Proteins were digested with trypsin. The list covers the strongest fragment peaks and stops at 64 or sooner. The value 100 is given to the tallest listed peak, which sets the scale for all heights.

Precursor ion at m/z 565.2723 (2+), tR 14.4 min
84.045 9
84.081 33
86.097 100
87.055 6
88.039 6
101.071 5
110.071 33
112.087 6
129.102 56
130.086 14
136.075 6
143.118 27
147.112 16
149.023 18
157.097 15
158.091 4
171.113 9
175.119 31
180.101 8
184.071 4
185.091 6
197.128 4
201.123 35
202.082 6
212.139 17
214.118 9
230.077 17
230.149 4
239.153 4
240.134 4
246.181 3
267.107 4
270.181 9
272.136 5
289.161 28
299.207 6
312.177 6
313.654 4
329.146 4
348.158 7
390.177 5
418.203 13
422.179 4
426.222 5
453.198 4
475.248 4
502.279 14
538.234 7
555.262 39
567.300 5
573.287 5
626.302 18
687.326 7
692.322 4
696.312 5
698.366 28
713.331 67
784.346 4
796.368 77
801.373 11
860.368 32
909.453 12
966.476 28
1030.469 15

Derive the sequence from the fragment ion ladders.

Neutral mass 1128.530 Da (precursor m/z 565.2723, 2+).

The y ladder begins at 19.018 (water plus a proton) and is read from the C-terminus:
y1 175.119: +156.101 = R
y2 289.161: +114.042 = N
y3 418.203: +129.042 = E
y4 555.262: +137.059 = H
y5 626.302: +71.040 = A
y6 713.331: +87.029 = S
y7 860.368: +147.037 = M(+15.99)
y9 1030.469: +170.101 = a mass that would fit A + V, or G + L/I
Step from the last y ion to MH+: 99.07 = V

b ions in order from the N-terminus, measured from a proton (1.007):
b 157.097: +156.090 = a mass that would fit R, or G + V
b 270.181: +113.084 = L/I

Joining the ladders at b 157.097 and y 1030.469: 57.02 = G

Match: VGIM(ox)SAHENR, calculated mass 1128.535 Da. Telling L from I takes more than these masses.

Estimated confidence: confident
Fragment annotation: y1 at 175.119 | y2 at 289.161 | y3 at 418.203 | y4 at 555.262 | y5 at 626.302 | y5^2+ at 313.654 | y6 at 713.331 | y7 at 860.368 | y9 at 1030.469 | b2 at 157.097 | b3 at 270.181 | y1-NH3 at 158.091 | y2-NH3 at 272.136 | y4-NH3 at 538.234 | y6-NH3 at 696.312 | y7-CH4SO at 796.368 | y8-CH4SO at 909.453 | y9-CH4SO at 966.476 | a2 at 129.102 | internal GI-CO at 143.118 | internal GI at 171.113 | internal HE at 267.107 | internal IM(ox)S at 348.158 | E-H2O immonium at 84.045 | L/I immonium at 86.097 | N immonium at 87.055 | H immonium at 110.071 | R-NH3 immonium at 112.087
Probable second peptide in the scan: NDVNNFHNR (2+, m/z 565.26): b2 at 230.077 | b3 at 329.146 | y3 at 426.222 | y4 at 573.287 | y5 at 687.326 | y6 at 801.373